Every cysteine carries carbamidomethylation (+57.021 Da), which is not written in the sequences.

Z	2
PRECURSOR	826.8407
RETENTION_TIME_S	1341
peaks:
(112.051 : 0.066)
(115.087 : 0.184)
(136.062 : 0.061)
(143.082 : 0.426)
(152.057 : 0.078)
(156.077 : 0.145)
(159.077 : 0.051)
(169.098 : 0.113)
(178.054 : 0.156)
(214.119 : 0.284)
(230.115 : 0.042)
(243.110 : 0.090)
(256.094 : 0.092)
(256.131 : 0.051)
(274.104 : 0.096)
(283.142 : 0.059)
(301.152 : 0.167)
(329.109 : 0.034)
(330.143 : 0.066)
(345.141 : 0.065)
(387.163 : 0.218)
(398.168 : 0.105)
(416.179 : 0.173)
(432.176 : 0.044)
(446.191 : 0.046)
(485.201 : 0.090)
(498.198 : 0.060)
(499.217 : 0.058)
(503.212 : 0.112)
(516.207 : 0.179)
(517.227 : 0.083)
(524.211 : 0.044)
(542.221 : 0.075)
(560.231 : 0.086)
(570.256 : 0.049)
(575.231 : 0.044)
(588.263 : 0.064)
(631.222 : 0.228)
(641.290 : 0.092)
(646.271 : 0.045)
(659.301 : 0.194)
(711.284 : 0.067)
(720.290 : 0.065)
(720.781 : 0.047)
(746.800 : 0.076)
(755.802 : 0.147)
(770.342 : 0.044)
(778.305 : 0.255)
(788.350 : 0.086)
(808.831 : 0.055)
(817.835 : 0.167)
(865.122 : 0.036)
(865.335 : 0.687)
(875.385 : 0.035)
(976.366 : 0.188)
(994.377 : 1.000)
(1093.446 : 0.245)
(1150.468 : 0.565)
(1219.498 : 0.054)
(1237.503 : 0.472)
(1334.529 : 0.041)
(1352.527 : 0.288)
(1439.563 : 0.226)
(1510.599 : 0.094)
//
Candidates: {"AAASDSGVESFDEGSSH": "secure, 99%"}
Elemental formula: C66H97N19O31
Theoretical neutral mass: 1651.6598 Da
Precursor error: +4.3 ppm
Intensity explained: 85%
Taxon: Homo sapiens
Order not shown by the fragments: F11-D12
Fragment annotation:
115.09	a2
143.08	b2
156.08	y1
159.08	internal AS
214.12	b3
230.12	internal AAS
243.11	y2
256.09	internal ASD-H2O
274.10	internal ASD
283.14	b4-H2O
301.15	b4
330.14	y3
345.14	internal AASD
387.16	y4
398.17	b5-H2O
416.18	b5
485.20	b6-H2O
498.20	y5-H2O
503.21	b6
516.21	y5
542.22	b7-H2O
560.23	b7
641.29	b8-H2O
659.30	b8
711.28	y14-H2O^2
720.29	y14^2
746.80	y15-H2O^2
755.80	y15^2
778.31	y7
788.35	b9
817.84	precursor-H2O^2
865.34	y8
875.39	b10
976.37	y9-H2O
994.38	y9
1093.45	y10
1150.47	y11
1219.50	y12-H2O
1237.50	y12
1334.53	y13-H2O
1352.53	y13
1439.56	y14
1510.60	y15

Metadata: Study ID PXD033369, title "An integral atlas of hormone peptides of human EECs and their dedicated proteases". Derived from Homo sapiens. Lysates: urea lysis, methanol/chloroform peptide extraction; supernatants acidified. Reduction/alkylation, Oasis HLB SPE. Nano-LC C18 (Poroshell 50 cm), 95 min gradient, Orbitrap Exploris 480 DDA, stepped HCD. Sample details: genotype: PCSK2 knockout. Protein digestion was performed with trypsin. Run on Orbitrap Exploris 480.